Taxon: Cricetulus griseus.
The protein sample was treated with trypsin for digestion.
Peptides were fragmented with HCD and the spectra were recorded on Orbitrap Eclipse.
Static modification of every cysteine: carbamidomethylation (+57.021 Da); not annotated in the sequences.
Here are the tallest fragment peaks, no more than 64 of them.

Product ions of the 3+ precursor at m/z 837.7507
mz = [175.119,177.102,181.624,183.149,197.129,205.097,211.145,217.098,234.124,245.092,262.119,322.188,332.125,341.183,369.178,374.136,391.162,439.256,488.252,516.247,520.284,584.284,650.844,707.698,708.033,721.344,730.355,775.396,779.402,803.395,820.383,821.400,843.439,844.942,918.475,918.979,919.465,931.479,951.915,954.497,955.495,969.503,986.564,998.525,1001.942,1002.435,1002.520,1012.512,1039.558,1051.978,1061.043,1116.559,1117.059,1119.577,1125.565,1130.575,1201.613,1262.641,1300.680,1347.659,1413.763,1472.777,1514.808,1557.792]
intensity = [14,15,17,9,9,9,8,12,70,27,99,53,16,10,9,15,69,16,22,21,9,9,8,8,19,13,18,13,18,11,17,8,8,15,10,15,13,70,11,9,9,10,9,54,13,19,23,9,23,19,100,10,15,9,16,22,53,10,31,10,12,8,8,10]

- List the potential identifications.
  NFEPSTFSSTLVAQAPLHFDFR
Certainty: confident, 99%

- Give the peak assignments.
  175.119: y1, 322.188: y2, 584.284: y4, 721.344: y5, 931.479: y7, 1002.520: y8, 1130.575: y9, 1201.613: y10, 1300.680: y11, 650.844: y11++, 1413.763: y12, 1514.808: y13, 844.942: y15++, 918.475: y16++, 1012.512: y18++, 1061.043: y19++, 707.698: y19+++, 1125.565: y20++, 262.119: b2, 391.162: b3, 1116.559: y20-H2O++, 1117.059: y20-NH3++, 245.092: b2-NH3, 374.136: b3-NH3, 234.124: a2, 183.149: PL-CO internal, 211.145: PL internal, 708.033: y19+++ isotope, 918.979: y16++ isotope